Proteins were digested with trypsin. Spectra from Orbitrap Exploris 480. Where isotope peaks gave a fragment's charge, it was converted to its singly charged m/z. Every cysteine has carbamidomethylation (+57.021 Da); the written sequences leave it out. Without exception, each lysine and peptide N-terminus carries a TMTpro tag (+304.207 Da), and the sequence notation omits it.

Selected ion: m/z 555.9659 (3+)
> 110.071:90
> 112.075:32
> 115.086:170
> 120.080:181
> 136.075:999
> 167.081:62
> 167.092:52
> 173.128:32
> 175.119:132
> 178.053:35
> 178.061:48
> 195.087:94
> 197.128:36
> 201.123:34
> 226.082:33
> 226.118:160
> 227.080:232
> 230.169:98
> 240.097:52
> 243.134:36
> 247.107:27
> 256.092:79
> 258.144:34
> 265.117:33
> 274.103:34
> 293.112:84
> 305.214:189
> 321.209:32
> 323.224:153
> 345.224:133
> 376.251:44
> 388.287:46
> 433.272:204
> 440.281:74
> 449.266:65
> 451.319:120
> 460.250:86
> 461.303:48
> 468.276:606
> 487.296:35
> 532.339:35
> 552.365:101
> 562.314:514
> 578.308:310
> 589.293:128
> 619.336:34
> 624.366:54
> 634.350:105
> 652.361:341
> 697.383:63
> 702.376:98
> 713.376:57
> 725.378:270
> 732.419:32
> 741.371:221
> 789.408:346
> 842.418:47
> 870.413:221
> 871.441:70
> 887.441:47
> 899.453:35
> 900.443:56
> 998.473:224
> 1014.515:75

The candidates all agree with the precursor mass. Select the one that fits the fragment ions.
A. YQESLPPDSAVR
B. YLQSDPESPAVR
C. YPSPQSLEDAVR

C fits best.

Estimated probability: 0.99
Interpreted peaks:
- y1, 175.12
- y3, 345.22
- y4, 460.25
- y5, 589.29
- y6, 702.38
- y7, 789.41
- y9, 1014.52
- b1, 468.28
- b3, 652.36
- y8-H2O, 899.45
- y8-NH3, 900.44
- b3-H2O, 634.35
- a1, 440.28
- a3, 624.37
- immonium Y, 136.08
- tag ion, 305.21